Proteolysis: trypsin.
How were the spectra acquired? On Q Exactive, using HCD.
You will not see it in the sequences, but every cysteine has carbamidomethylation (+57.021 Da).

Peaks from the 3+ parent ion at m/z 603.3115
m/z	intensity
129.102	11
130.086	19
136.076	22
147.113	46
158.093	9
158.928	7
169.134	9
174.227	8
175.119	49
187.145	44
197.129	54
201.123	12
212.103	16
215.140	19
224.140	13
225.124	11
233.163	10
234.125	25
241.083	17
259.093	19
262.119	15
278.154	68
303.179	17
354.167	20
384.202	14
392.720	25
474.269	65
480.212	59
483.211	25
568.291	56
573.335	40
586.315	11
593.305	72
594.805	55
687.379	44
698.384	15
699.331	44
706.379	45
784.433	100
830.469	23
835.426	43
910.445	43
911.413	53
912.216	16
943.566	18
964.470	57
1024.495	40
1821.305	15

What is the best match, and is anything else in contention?
VVTHMMPDLPNVGLER
How sure: confident, 99%

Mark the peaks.
158.093 y1-NH3, 175.119 y1, 384.202 y7-NH3^2+, 392.720 y7^2+, 474.269 y4, 568.291 b5, 573.335 y5, 687.379 y6, 699.331 b6, 784.433 y7, 911.413 b8, 1024.495 b9